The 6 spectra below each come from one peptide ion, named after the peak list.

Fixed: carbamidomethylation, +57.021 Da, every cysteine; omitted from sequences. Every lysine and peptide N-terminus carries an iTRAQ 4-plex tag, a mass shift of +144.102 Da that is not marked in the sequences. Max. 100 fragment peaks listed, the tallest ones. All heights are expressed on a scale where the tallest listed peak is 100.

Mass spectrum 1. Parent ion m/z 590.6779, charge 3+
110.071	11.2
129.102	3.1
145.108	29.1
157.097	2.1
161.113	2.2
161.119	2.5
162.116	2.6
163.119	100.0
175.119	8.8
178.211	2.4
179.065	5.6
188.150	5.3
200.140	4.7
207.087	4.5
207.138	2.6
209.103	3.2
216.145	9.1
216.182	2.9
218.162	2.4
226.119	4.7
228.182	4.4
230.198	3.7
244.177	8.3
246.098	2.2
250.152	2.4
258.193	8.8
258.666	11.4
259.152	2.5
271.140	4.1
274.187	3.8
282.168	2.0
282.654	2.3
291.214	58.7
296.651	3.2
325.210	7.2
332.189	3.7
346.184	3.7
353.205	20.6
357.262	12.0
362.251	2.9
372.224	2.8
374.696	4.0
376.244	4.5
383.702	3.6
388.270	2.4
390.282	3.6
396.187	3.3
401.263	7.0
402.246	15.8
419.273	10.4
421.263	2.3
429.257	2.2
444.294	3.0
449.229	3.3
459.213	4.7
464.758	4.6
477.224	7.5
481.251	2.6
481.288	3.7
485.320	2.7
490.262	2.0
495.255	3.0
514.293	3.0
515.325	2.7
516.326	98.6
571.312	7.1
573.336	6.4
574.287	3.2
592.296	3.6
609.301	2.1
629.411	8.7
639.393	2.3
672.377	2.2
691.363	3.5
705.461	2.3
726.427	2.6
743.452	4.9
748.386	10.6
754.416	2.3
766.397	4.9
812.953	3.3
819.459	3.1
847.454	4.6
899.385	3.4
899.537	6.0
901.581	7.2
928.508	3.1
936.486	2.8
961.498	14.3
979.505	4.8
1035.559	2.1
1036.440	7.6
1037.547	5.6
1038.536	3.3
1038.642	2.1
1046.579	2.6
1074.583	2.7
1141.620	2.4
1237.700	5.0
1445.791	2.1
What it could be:
1. VTVGFEHLNQPIK: 90%
Chemical formula: C76[13C]6H132N20[15N]2O21; Calculated monoisotopic mass: 1769.0079 Da; Explained intensity: 20%; Observed mass: 1769.012 Da
Explained peaks:
mz,ion
291.214,y(1)
629.411,y(4)
743.452,y(5)
372.224,y(5)^2+
244.177,b(1)
444.294,b(3)
514.293,b(8)^2+
1141.620,b(9)
571.312,b(9)^2+
274.187,y(1)-NH3
726.427,y(5)-NH3
216.182,a(1)
110.071,imm(H)
145.108,tag ion

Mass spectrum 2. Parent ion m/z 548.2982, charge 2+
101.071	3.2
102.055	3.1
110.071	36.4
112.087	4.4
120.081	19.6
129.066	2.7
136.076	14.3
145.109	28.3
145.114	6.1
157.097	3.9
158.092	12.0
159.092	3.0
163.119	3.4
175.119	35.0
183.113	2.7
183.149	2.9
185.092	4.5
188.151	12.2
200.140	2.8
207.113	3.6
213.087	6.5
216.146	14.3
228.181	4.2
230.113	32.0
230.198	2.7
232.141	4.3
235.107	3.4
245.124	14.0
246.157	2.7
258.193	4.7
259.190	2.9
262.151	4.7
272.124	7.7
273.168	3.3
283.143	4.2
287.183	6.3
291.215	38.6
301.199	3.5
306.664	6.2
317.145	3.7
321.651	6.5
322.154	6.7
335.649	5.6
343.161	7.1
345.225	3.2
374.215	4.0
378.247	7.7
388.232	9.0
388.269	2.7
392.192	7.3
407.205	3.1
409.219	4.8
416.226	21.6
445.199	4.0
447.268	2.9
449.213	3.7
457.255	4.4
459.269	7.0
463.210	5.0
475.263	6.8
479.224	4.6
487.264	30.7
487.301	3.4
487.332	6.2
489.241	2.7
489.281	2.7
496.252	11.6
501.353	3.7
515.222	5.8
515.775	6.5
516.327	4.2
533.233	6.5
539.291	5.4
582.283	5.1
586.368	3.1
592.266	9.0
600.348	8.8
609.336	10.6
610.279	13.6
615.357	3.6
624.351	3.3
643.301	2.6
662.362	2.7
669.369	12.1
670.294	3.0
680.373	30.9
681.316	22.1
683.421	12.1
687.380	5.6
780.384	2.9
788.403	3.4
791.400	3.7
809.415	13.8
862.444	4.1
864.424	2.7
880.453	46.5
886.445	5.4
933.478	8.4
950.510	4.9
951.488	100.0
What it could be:
1. AAEAISFSR: 99%
Chemical formula: C45[13C]3H78N13[15N]O15; Calculated monoisotopic mass: 1094.5842 Da; Explained intensity: 43%; Observed mass: 1094.582 Da
Explained peaks:
mz,ion
175.119,y(1)
262.151,y(2)
409.219,y(3)
496.252,y(4)
609.336,y(5)
680.373,y(6)
809.415,y(7)
880.453,y(8)
216.146,b(1)
287.183,b(2)
416.226,b(3)
487.264,b(4)
600.348,b(5)
687.380,b(6)
158.092,y(1)-NH3
245.124,y(2)-NH3
392.192,y(3)-NH3
479.224,y(4)-NH3
662.362,y(6)-H2O
791.400,y(7)-H2O
862.444,y(8)-H2O
669.369,b(6)-H2O
188.151,a(1)
259.190,a(2)
388.232,a(3)
459.269,a(4)
539.291,parent-H2O^2+
272.124,int(AEA)
102.055,imm(E)
112.087,imm(R-NH3)
120.081,imm(F)
145.109,tag ion

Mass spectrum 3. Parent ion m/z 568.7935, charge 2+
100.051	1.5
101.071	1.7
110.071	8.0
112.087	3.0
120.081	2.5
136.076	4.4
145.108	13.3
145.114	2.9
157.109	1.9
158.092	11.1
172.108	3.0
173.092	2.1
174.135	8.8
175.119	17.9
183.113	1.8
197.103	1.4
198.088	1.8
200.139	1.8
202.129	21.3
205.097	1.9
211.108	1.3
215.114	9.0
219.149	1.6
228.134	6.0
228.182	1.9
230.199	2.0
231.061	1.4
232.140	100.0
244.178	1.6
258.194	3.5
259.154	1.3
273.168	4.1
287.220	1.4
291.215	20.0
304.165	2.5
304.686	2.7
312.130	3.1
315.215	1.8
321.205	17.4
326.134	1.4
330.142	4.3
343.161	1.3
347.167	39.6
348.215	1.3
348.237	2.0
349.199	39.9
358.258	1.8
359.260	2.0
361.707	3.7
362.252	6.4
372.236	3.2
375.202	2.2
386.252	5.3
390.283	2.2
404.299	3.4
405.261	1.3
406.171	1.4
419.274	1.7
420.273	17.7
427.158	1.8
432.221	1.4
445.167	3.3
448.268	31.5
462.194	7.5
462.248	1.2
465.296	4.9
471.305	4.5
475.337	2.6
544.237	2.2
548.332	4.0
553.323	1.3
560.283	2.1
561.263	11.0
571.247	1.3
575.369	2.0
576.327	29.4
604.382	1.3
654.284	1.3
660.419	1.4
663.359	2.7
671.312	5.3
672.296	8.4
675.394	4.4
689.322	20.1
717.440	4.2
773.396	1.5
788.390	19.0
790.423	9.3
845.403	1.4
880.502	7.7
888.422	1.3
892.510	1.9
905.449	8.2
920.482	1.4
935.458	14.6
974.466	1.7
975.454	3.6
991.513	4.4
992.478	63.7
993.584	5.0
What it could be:
1. GFVQVDDGR: 99%
Chemical formula: C46[13C]3H77N14[15N]O16; Calculated monoisotopic mass: 1135.5744 Da; Explained intensity: 68%; Observed mass: 1135.572 Da
Explained peaks:
mz,ion
175.119,y(1)
232.140,y(2)
347.167,y(3)
462.194,y(4)
561.263,y(5)
689.322,y(6)
788.390,y(7)
935.458,y(8)
202.129,b(1)
349.199,b(2)
448.268,b(3)
576.327,b(4)
675.394,b(5)
790.423,b(6)
905.449,b(7)
157.109,y(1)-H2O
158.092,y(1)-NH3
215.114,y(2)-NH3
330.142,y(3)-NH3
445.167,y(4)-NH3
544.237,y(5)-NH3
671.312,y(6)-H2O
672.296,y(6)-NH3
773.396,b(6)-NH3
888.422,b(7)-NH3
174.135,a(1)
321.205,a(2)
420.273,a(3)
548.332,a(4)
560.283,parent-NH3^2+
200.139,int(VQ-CO)
228.134,int(VQ)
231.061,int(DD)
343.161,int(QVD)
375.202,int(FVQ)
101.071,imm(Q)
112.087,imm(R-NH3)
120.081,imm(F)
145.108,tag ion

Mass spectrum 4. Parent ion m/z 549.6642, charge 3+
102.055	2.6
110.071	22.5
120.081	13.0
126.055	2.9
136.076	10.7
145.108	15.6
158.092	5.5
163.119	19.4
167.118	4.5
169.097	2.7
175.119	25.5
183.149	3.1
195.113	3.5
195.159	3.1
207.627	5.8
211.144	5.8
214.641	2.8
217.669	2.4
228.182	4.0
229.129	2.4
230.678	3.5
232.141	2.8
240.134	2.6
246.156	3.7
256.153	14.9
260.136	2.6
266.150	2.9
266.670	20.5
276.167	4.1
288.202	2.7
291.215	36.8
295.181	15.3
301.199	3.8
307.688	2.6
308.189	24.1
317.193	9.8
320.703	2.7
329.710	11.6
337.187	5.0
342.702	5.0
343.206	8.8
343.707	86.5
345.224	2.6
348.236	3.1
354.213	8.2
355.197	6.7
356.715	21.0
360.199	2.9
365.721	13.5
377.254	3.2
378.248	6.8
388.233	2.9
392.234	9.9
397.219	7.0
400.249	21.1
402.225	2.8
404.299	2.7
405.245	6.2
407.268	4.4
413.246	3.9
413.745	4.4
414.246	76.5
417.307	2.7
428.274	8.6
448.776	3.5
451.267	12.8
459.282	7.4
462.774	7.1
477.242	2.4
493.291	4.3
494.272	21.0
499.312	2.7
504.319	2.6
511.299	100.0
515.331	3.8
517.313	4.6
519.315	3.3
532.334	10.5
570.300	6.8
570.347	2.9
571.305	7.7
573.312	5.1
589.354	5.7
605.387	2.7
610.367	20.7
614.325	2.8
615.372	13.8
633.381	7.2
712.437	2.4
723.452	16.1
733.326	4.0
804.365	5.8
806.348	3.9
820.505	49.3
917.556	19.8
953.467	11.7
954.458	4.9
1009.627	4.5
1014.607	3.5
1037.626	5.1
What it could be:
1. KDTPPPLVPPAAR: 99%
Chemical formula: C70[13C]6H127N19[15N]2O19; Calculated monoisotopic mass: 1645.9759 Da; Explained intensity: 56%; Observed mass: 1645.971 Da
Explained peaks:
mz,ion
175.119,y(1)
246.156,y(2)
317.193,y(3)
414.246,y(4)
207.627,y(4)^2+
511.299,y(5)
256.153,y(5)^2+
610.367,y(6)
723.452,y(7)
820.505,y(8)
917.556,y(9)
459.282,y(9)^2+
1014.607,y(10)
417.307,b(1)
532.334,b(2)
266.670,b(2)^2+
633.381,b(3)
365.721,b(4)^2+
462.774,b(6)^2+
1037.626,b(7)
519.315,b(7)^2+
158.092,y(1)-NH3
229.129,y(2)-NH3
397.219,y(4)-NH3
494.272,y(5)-NH3
615.372,b(3)-H2O
308.189,b(3)-H2O^2+
356.715,b(4)-H2O^2+
405.245,b(5)-H2O^2+
605.387,a(3)
1009.627,a(7)
167.118,int(PP-CO)
169.097,int(PA)
183.149,int(PL-CO)
195.113,int(PP)
211.144,int(PL)
240.134,int(PAA)
266.150,int(PPA)
337.187,int(PPAA)
407.268,int(PPLV)
504.319,int(PPPLV)
145.108,tag ion

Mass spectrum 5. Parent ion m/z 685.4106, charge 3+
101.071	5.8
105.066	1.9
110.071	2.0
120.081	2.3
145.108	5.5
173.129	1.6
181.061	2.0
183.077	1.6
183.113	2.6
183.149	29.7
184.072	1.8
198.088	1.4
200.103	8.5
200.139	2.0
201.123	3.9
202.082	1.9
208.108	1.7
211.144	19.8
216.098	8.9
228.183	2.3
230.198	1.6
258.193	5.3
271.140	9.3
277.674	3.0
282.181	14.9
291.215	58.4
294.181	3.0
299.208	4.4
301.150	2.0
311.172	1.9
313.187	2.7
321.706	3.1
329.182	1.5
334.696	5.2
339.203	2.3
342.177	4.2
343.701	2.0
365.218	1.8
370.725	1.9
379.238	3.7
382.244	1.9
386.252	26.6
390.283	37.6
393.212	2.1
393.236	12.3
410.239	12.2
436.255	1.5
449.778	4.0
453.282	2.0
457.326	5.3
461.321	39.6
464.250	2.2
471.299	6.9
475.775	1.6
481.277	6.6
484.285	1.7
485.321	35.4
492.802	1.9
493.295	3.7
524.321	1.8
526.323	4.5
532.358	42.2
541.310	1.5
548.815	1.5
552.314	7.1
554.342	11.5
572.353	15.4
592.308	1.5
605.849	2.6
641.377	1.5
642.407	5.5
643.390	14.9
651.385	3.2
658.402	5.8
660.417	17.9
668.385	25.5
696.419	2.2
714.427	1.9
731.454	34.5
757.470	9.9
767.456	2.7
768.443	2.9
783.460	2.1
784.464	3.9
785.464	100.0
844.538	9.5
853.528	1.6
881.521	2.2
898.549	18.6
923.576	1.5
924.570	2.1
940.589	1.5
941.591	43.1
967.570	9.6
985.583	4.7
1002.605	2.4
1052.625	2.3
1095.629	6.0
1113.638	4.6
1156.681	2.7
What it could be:
1. LQVSNVLSQPLAQAAVK: 99%
Chemical formula: C86[13C]6H160N24[15N]2O26; Calculated monoisotopic mass: 2053.2139 Da; Explained intensity: 86%; Observed mass: 2053.210 Da
Explained peaks:
mz,ion
291.215,y(1)
390.283,y(2)
461.321,y(3)
532.358,y(4)
660.417,y(5)
731.454,y(6)
844.538,y(7)
941.591,y(8)
471.299,y(8)^2+
1156.681,y(10)
258.193,b(1)
386.252,b(2)
485.321,b(3)
572.353,b(4)
785.464,b(6)
898.549,b(7)
985.583,b(8)
1113.638,b(9)
643.390,y(5)-NH3
714.427,y(6)-NH3
924.570,y(8)-NH3
1052.625,y(9)-NH3
554.342,b(4)-H2O
668.385,b(5)-H2O
767.456,b(6)-H2O
768.443,b(6)-NH3
881.521,b(7)-NH3
967.570,b(8)-H2O
1095.629,b(9)-H2O
230.198,a(1)
457.326,a(3)
757.470,a(6)
173.129,int(LS-CO)
183.113,int(LS-H2O)
183.149,int(PL-CO)
184.072,int(SN-H2O)
198.088,int(SQ-H2O)
200.103,int(AQ)
201.123,int(LS)
202.082,int(SN)
211.144,int(PL)
216.098,int(SQ)
271.140,int(AQA)
282.181,int(PLA)
301.150,int(VSN)
311.172,int(LSQ-H2O)
313.187,int(LAQ)
329.182,int(LSQ)
339.203,int(QPL)
342.177,int(AQAA)
410.239,int(QPLA)
481.277,int(PLAQA)
552.314,int(PLAQAA)
101.071,imm(Q)
145.108,tag ion

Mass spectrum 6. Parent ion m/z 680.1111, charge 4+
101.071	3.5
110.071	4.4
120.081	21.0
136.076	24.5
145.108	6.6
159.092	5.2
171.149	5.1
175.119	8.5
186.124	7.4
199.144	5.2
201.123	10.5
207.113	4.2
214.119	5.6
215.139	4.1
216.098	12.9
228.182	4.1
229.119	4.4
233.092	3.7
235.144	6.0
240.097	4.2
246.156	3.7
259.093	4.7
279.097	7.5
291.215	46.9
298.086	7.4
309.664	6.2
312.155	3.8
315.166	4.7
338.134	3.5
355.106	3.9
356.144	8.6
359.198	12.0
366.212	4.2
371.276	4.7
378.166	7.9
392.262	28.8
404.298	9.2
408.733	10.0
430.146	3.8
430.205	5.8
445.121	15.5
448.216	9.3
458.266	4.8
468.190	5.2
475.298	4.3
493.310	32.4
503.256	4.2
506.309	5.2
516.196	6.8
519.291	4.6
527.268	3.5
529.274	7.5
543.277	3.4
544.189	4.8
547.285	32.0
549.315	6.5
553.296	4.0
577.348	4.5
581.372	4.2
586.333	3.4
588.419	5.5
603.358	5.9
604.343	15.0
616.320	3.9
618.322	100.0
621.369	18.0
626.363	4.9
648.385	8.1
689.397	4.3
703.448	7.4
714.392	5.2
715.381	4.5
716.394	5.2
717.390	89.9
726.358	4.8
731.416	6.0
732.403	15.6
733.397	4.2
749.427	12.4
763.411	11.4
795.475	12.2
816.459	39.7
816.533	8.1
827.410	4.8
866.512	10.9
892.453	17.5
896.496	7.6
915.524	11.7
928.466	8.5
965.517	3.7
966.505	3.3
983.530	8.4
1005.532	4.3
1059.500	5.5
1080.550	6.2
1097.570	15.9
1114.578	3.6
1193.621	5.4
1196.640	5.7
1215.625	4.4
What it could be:
1. DSTVAVVVYDITNVNSFQQTTK: 99%
Chemical formula: C114[13C]6H193N29[15N]2O40; Calculated monoisotopic mass: 2716.4163 Da; Explained intensity: 67%; Observed mass: 2716.415 Da
Explained peaks:
mz,ion
291.215,y(1)
392.262,y(2)
493.310,y(3)
621.369,y(4)
749.427,y(5)
896.496,y(6)
983.530,y(7)
1097.570,y(8)
1196.640,y(9)
448.216,b(3)
547.285,b(4)
618.322,b(5)
717.390,b(6)
816.459,b(7)
915.524,b(8)
1193.621,b(10)
475.298,y(3)-H2O
603.358,y(4)-H2O
604.343,y(4)-NH3
731.416,y(5)-H2O
732.403,y(5)-NH3
366.212,y(5)-H2O^2+
965.517,y(7)-H2O
966.505,y(7)-NH3
1080.550,y(8)-NH3
430.205,b(3)-H2O
529.274,b(4)-H2O
519.291,a(4)
689.397,a(6)
171.149,int(VV-CO)
186.124,int(NV-CO)
199.144,int(VV)
201.123,int(TV)
214.119,int(NV)
215.139,int(IT)
216.098,int(TN)
229.119,int(DI)
279.097,int(YD)
315.166,int(TNV)
378.166,int(VYD)
101.071,imm(Q)
120.081,imm(F)
136.076,imm(Y)
145.108,tag ion

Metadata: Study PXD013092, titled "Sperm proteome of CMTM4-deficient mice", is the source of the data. Sample source (organism): Mus musculus. Conditions of this sample: material: sperm; itraq mix: Cmtm4 knockout and wild type. Digested with trypsin. Run on Q Exactive.